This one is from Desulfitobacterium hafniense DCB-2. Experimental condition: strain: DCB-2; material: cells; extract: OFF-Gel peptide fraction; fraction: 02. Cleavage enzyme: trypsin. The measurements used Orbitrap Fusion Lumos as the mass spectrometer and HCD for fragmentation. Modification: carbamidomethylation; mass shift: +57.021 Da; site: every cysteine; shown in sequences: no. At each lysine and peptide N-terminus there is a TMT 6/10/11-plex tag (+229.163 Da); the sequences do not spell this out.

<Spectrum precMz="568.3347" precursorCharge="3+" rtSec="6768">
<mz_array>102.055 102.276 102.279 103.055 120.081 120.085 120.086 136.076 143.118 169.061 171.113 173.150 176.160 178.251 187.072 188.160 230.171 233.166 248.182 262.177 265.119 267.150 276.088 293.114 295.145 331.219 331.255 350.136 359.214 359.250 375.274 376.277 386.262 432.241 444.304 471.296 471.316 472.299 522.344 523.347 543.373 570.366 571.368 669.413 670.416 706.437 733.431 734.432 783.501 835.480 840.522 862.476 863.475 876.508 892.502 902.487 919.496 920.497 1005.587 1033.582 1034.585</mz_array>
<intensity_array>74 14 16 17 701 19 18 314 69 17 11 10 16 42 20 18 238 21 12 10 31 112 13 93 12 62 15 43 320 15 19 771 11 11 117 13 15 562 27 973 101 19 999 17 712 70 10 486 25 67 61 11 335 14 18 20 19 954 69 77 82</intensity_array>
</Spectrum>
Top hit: EIVYEGIFFK
Posterior probability: 99%
Runners-up: none close
Elemental formula: C78[13C]8H129N13[15N]2O20 | Calculated mass: 1701.9747 Da | Precursor error: +4.4 ppm | Bond coverage: 9 of 9 | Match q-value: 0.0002 | Source protein: UspA domain protein (Dhaf_1164, B8G108) | Organism: Desulfitobacterium hafniense
Ion assignments:
102.055	Imm-E
120.081	Imm-F
136.076	Imm-Y
143.118	internal GI-28
169.061	internal EG-18
171.113	internal GI
187.072	internal EG
230.171	whole tag
262.177	y_2^2
265.119	internal YE-28
267.150	internal FF-28
293.114	internal YE
295.145	internal FF
331.219	a_1
350.136	internal YEG
359.214	b_1
359.250	y_1-17
376.277	y_1
444.304	a_2
472.299	b_2
523.347	y_2
543.373	a_3
571.368	b_3
670.416	y_3
706.437	a_4
734.432	b_4
783.501	y_4
835.480	a_5
840.522	y_5
863.475	b_5
892.502	a_6
902.487	b_6-18
920.497	b_6
1005.587	a_7
1033.582	b_7
1034.585	b_7 isotope